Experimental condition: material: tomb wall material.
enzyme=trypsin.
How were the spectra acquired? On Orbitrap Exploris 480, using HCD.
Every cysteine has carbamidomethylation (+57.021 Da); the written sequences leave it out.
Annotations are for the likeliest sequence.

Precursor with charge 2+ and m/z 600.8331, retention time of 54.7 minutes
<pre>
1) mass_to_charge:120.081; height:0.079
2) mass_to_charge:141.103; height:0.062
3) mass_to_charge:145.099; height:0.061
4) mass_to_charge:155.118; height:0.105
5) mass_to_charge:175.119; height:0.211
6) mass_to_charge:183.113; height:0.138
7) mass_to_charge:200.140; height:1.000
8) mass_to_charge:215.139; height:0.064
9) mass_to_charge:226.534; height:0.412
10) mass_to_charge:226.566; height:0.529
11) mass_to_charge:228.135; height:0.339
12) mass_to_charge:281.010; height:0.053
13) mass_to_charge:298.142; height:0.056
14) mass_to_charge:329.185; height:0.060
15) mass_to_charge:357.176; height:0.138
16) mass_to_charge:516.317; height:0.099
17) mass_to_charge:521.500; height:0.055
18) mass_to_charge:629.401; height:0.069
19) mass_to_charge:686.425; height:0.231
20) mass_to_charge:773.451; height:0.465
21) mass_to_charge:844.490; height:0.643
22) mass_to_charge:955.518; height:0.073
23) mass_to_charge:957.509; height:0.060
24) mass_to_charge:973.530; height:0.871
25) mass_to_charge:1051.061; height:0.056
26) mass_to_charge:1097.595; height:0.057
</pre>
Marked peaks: {"175.119": "y1", "516.317": "y4", "629.401": "y5", "686.425": "y6", "773.451": "y7", "844.490": "y8", "973.530": "y9", "228.135": "b2", "357.176": "b3", "955.518": "y9-H2O", "200.140": "a2", "329.185": "a3"}
Candidates:
1) NLEASGLLVER [99%]
Formula: C51H89N15O18
Monoisotopic mass: 1199.6510 Da
Precursor mass error: +0.5 ppm
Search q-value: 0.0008